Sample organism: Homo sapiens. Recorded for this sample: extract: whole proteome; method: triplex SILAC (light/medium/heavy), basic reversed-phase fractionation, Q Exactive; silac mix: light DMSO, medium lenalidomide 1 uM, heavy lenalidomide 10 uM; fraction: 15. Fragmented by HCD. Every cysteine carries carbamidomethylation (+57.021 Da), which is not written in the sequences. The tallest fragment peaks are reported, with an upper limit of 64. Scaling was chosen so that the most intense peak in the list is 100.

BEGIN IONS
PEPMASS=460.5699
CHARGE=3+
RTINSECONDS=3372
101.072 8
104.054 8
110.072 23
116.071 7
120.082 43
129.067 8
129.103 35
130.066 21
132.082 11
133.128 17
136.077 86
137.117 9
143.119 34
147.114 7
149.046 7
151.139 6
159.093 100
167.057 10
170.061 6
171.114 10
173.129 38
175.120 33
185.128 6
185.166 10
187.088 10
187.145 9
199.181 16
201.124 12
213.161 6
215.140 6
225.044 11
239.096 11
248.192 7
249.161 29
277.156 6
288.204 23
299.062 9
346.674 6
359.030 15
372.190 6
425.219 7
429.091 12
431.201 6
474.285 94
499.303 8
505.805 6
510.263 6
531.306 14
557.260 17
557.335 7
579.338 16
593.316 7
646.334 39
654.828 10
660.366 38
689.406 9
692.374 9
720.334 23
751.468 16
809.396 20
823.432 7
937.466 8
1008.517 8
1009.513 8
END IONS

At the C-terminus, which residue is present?
Arginine, R.

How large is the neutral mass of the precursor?
The neutral mass is 1378.688 Da, from (m/z − 1.00728) × 3.

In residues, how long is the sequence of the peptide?
11 amino acid residues.

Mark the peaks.
101.072	a(2)
129.067	b(2)
136.077	imm. Y
159.093	imm. W
175.120	y(1)
288.204	y(2)
372.190	b(4)
425.219	b(5)-18
474.285	y(3)
654.828	y(10)(2+)
660.366	y(4)
720.334	b(7)
823.432	y(5)
937.466	y(6)
1008.517	y(7)
1009.513	y(7) 13C

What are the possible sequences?
AGDKANYWWLR [99%]